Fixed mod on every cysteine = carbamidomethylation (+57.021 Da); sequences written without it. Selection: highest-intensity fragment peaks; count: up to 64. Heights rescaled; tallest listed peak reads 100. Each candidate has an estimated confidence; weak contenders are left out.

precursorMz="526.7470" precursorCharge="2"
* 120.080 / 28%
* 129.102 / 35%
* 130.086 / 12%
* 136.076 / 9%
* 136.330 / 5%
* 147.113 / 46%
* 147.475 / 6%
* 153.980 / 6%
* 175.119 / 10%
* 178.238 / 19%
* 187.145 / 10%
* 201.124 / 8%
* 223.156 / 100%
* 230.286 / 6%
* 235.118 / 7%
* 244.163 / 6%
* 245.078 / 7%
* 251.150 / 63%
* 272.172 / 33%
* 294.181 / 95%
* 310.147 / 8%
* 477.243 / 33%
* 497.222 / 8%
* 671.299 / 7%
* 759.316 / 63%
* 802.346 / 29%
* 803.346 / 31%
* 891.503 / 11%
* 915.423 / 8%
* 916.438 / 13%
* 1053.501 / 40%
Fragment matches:
- y1 +K, 147.113
- y2 +F, 294.181
- y5 +DFD, 671.299
- y6 +M, 802.346
- y7 +I, 915.423
- b2 +HI, 251.150
- b4 +MD, 497.222
- b6 +FD, 759.316
- y1-H2O, 129.102
- y1-NH3, 130.086
- a2, 223.156
- imm(F), 120.080
- y6 iso1, 803.346
Peptide call: HIMDFDFK (prob. 99%)
Bond coverage: 6 of 7
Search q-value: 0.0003
Order not shown by the fragments: F5-D6

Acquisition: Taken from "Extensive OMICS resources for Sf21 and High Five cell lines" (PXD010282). Species in the dataset: Spodoptera frugiperda and Trichoplusia ni. Conditions of this sample: strain: High Five; material: cells; extract: tryptic peptides, high pH reversed-phase prefractionated; method: MaxQuant Andromeda peak list, HCD FTMS. The protease used was trypsin. Where isotope peaks gave a fragment's charge, it was converted to its singly charged m/z.